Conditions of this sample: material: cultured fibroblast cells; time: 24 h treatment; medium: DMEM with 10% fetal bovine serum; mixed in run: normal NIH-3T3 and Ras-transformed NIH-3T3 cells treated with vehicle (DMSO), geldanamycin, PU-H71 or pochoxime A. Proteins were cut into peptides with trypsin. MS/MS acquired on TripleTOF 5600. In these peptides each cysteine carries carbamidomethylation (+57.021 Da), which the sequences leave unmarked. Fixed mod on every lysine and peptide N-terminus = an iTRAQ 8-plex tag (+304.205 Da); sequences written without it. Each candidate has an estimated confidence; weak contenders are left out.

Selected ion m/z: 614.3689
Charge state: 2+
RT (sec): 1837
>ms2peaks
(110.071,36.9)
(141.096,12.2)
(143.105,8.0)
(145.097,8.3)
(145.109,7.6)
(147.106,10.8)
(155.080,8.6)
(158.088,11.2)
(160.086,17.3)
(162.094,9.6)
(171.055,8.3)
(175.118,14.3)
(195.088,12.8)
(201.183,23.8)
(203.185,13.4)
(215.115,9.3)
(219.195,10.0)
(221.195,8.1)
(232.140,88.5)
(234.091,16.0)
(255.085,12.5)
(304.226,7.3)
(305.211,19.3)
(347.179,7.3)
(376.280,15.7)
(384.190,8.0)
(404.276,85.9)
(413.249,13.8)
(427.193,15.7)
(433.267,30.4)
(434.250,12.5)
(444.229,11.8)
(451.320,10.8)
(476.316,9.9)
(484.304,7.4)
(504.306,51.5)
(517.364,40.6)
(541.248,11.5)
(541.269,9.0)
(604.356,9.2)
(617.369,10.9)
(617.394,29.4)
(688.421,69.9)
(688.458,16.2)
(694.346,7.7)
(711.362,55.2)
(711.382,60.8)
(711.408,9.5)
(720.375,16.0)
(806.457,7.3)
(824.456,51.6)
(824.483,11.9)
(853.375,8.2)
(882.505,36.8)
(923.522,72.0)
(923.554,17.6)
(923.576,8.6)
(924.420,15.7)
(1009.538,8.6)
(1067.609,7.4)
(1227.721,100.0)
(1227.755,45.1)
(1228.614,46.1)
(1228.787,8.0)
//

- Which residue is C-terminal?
  Arginine, i.e. R.

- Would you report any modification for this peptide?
  None to report.

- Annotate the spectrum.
  175.118 -> y1 +R; 232.140 -> y2 +G; 444.229 -> y4 +PD; 711.382 -> y7 +PGL; 824.456 -> y8 +I; 404.276 -> b1 +V; 517.364 -> b2 +I; 215.115 -> y2-NH3; 427.193 -> y4-NH3; 694.346 -> y7-NH3; 806.457 -> y8-H2O; 376.280 -> a1; 305.211 -> intact tag

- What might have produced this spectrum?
    VIPGLPDGR (99%)

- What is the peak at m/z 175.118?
  The ion at m/z 175.118 is y1, corresponding to the last residue (R), charge 1+.

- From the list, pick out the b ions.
  b1 and b2.